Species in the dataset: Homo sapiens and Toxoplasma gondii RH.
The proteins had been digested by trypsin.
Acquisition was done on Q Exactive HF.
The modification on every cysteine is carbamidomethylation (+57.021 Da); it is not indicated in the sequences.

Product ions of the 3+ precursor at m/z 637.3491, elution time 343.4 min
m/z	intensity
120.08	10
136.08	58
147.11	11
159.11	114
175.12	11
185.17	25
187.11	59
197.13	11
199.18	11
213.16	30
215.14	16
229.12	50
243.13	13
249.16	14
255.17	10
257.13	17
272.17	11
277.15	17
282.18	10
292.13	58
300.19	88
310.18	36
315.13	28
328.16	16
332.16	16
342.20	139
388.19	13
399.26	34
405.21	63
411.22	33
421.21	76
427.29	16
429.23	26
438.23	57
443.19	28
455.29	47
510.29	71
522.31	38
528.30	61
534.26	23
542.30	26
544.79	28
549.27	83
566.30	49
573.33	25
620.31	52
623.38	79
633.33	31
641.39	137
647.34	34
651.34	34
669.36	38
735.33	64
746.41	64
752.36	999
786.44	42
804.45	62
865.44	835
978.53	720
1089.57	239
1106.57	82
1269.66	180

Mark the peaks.
| m/z | ion |
|---|---|
| 752.36 | y6+ |
| 865.44 | y7+ |
| 978.53 | y8+ |
| 1089.57 | y9-NH3+ |
| 1269.66 | y10+ |
| 342.20 | int(LVE) |
| 641.39 | b6+ |
| 159.11 | a2+ |
| 300.19 | b3+ |
| 549.27 | y4-NH3+ |
| 1106.57 | y9+ |
| 623.38 | b6-H2O+ |
| 421.21 | y3-NH3+ |
| 510.29 | b5-H2O+ |
| 735.33 | y6-NH3+ |
| 405.21 | int(LYQ) |
| 804.45 | b7+ |
| 528.30 | b5+ |
| 187.11 | b2+ |
| 292.13 | int(YQ) |
| 136.08 | imm Y |
| 438.23 | y3+ |
| 620.31 | y5-NH3+ |
| 229.12 | int(VE) |
| 566.30 | y4+ |
| 455.29 | int(LVEL) |
| 786.44 | b7-H2O+ |
| 310.18 | y2+ |
| 399.26 | b4+ |
| 213.16 | int(VL) |
| 315.13 | int(DAQ) |
| 443.19 | int(DAQQ) |
| 544.79 | y9-H2O++ |
| 185.17 | int(VL-CO) |
| 534.26 | int(ELYQ) |
| 277.15 | int(LY) |
| 257.13 | int(QQ) |
| 215.14 | int(EL-CO) |
| 328.16 | int(AQQ) |
| 249.16 | int(LY-CO) |
| 243.13 | int(EL) |
| 147.11 | y1+ |
| 282.18 | b3-H2O+ |

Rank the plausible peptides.
* SVLVELYQLLDAQQYK, 99%

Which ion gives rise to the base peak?
The ion y6+ gives the peak at m/z 752.36; it corresponds to the last 6 residues (DAQQYK), charge 1+.

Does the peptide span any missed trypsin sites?
No missed cleavages.